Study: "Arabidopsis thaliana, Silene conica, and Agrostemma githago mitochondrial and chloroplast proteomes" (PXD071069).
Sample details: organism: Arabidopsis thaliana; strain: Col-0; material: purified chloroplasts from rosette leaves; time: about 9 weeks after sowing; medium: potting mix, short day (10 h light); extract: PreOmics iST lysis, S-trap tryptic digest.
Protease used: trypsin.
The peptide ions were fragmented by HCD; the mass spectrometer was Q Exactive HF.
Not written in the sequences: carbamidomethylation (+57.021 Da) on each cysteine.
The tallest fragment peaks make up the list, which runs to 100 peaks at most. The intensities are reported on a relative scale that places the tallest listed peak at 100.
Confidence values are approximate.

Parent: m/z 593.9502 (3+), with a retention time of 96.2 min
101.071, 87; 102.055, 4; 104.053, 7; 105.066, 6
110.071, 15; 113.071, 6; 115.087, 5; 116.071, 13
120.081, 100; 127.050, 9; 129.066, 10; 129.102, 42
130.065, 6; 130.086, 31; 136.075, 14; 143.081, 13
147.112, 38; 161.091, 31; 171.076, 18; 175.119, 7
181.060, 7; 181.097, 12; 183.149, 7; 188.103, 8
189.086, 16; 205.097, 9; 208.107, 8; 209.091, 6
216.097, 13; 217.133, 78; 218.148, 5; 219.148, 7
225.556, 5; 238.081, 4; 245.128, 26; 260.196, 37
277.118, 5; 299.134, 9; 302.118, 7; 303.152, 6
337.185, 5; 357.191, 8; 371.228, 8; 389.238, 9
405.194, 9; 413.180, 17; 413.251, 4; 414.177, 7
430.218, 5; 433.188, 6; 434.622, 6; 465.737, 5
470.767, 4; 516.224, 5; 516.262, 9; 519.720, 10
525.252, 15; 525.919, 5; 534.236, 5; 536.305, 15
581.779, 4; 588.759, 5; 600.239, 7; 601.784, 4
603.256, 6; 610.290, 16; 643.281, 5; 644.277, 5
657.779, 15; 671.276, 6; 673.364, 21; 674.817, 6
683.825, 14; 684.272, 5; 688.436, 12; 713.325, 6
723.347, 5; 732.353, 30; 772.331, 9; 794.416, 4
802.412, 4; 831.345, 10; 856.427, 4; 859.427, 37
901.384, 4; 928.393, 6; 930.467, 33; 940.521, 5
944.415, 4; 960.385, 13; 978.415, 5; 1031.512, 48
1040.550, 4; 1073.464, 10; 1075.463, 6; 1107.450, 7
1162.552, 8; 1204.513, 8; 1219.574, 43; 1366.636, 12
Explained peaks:
| m/z | ion |
|---|---|
| 147.112 | y1 |
| 260.196 | y2 |
| 389.238 | y3 |
| 536.305 | y4 |
| 673.364 | y5 |
| 337.185 | y5 2+ |
| 802.412 | y6 |
| 859.427 | y7 |
| 430.218 | y7 2+ |
| 930.467 | y8 |
| 465.737 | y8 2+ |
| 1031.512 | y9 |
| 516.262 | y9 2+ |
| 1162.552 | y10 |
| 581.779 | y10 2+ |
| 1219.574 | y11 |
| 610.290 | y11 2+ |
| 1366.636 | y12 |
| 683.825 | y12 2+ |
| 732.353 | y13 2+ |
| 189.086 | b2 |
| 129.102 | y1-H2O |
| 130.086 | y1-NH3 |
| 371.228 | y3-H2O |
| 674.817 | y12-H2O 2+ |
| 723.347 | y13-H2O 2+ |
| 171.076 | b2-H2O |
| 299.134 | b3-H2O |
| 161.091 | a2 |
| 129.066 | int(AG) |
| 188.103 | int(SQ-CO) |
| 205.097 | int(FG) |
| 216.097 | int(SQ) |
| 217.133 | int(PF-CO) |
| 245.128 | int(PF) |
| 277.118 | int(FE) |
| 414.177 | int(EHF) |
| 433.188 | int(PFGM) |
| 534.236 | int(PFGMT) |
| 101.071 | imm Q |
| 102.055 | imm E |
| 104.053 | imm M |
| 110.071 | imm H |
| 120.081 | imm F |
Candidate: TSQPFGMTAGEHFELK
Estimated probability: 0.99
Modifications: none; Monoisotopic mass: 1778.8298 Da; Backbone bonds with an ion: 14 of 15; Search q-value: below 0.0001; Neutral mass: 1778.829 Da; Order not shown by the fragments: T1-S2